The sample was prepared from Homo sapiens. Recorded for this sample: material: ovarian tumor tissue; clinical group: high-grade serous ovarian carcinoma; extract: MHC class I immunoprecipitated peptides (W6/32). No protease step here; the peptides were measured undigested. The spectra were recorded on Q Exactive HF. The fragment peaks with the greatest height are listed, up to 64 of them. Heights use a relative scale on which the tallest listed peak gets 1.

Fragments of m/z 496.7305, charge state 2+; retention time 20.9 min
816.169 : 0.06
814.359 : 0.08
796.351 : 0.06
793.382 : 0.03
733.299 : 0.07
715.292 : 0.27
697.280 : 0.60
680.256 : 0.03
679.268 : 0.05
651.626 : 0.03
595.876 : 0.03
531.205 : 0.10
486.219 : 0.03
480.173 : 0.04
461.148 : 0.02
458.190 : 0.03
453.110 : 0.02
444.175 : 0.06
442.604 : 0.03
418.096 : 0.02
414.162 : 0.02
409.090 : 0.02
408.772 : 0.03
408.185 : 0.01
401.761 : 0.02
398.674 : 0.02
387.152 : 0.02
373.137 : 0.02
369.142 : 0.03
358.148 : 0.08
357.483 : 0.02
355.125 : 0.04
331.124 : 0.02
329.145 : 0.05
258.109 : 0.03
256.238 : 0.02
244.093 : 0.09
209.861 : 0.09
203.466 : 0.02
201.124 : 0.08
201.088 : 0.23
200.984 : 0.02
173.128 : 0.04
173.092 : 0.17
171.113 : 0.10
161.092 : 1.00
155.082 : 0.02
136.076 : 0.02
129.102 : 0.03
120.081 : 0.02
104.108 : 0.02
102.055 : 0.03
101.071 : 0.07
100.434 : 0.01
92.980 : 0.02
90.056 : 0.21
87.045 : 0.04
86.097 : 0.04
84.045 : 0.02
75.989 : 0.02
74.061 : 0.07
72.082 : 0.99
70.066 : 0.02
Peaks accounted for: 90.056 [y1 +A] | 161.092 [y2 +A] | 201.088 [b2 +AE] | 329.145 [b3 +Q] | 444.175 [b4 +D] | 531.205 [b5 +S] | 733.299 [b7 +TT] | 715.292 [b7-H2O] | 814.359 [b8-H2O] | 173.092 [a2] | 171.113 [internal VA] | 173.128 [internal TV-CO] | 201.124 [internal TV] | 244.093 [internal QD] | 258.109 [internal EQ] | 331.124 [internal QDS] | 355.125 [internal EQD-H2O] | 373.137 [internal EQD] | 72.082 [imm V] | 74.061 [imm T] | 84.045 [imm E-H2O] | 101.071 [imm Q] | 102.055 [imm E]
Proposed sequence: AEQDSTTVAA 99%
Mods: none; Molecular formula: C39H65N11O19; Calculated monoisotopic mass: 991.4458 Da; Precursor error: +0.6 ppm; Protein: N(6)-adenosine-methyltransferase catalytic subunit METTL3 (METTL3, Q86U44); Residues: 180-189; Taxon: Homo sapiens; Residues the ladder does not order: A1-E2